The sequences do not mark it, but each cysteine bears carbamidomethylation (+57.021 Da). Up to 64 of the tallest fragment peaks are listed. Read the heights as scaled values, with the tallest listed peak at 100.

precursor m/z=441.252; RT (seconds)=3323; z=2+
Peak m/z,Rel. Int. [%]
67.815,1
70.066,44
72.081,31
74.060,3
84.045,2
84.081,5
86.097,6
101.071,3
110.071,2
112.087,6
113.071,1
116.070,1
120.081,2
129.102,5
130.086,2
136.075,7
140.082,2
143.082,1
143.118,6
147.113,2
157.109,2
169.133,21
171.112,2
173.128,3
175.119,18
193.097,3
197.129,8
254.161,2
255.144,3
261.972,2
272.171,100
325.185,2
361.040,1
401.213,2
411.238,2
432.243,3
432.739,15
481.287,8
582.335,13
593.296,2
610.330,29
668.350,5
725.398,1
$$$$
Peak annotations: 70.07: Imm-P | 74.06: Imm-T | 112.09: Imm-R-NH3 | 157.11: y1-H2O | 175.12: y1 | 254.16: b2 | 255.14: b5 2+ | 272.17: y2 | 432.24: parent-H2O 2+ | 432.74: parent-NH3 2+ | 582.34: a6 | 610.33: b6 | 725.40: y7
Peptide matches: {"RPGTPTPR": "95%"}
Molecular formula: C37H64N14O11
Monoisotopic mass: 880.4879 Da
Backbone bonds with an ion: 5 of 7
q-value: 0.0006
Protein match: VWFA domain-containing protein (TRIADDRAFT_59612, B3S5H0)
Position in protein: 623-630
Precursor neutral mass: 880.489 Da
Residues whose order the peaks leave open: G3-P5

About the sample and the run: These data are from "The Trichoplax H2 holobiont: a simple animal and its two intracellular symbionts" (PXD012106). Derived from Trichoplax sp. H2. Sample conditions: material: whole animals. For digestion, trypsin was used. The instrument was Q Exactive, and the fragmentation method was HCD.